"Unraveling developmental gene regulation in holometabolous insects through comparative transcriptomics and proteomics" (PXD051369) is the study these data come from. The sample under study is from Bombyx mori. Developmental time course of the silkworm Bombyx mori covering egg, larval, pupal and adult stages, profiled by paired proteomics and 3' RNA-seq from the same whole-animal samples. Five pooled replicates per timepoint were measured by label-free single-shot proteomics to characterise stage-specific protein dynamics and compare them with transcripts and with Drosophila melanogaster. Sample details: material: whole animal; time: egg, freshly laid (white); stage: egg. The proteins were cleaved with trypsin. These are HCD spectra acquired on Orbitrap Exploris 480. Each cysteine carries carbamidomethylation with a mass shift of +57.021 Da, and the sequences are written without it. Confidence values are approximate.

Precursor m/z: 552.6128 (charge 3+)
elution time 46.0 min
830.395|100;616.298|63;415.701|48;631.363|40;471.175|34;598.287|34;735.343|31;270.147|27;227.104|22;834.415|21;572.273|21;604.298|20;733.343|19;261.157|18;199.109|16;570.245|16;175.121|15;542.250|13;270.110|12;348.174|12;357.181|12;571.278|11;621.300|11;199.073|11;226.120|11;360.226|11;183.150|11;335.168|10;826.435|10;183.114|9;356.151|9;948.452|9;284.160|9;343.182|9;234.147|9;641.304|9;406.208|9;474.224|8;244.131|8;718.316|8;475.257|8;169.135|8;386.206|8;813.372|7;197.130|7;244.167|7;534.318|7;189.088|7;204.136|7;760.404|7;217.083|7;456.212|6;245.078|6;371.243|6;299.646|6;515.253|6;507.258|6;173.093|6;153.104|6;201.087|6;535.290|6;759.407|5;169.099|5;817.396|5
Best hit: AAKDETPLPEEDVNK (0.99)
Modified residues: none
Molecular formula: C70H114N18O28
Calculated mass: 1654.8050 Da
Intensity explained: 54%
Bonds covered: 10 of 14
Protein: Eukaryotic translation initiation factor 3 subunit H (Q9GV27)
Precursor neutral mass: 1654.817 Da
Order not fixed by the main ion series: A1-D4, N14-K15
Fragment matches: 199.109 int(TP) | 217.083 int(DE-CO) | 227.104 int(PE) | 244.131 y2-NH3 | 245.078 int(DE) | 261.157 y2 | 299.646 b6-H2O^2 | 348.174 b7-H2O^2 | 357.181 b7^2 | 360.226 y3 | 386.206 b4 | 415.701 y7^2 | 471.175 int(PEED) | 474.224 int(KDET) | 475.257 y4 | 515.253 b5 | 570.245 int(PEEDV) | 598.287 b6-H2O | 604.298 y5 | 616.298 b6 | 733.343 y6 | 813.372 y7-NH3 | 826.435 b8 | 830.395 y7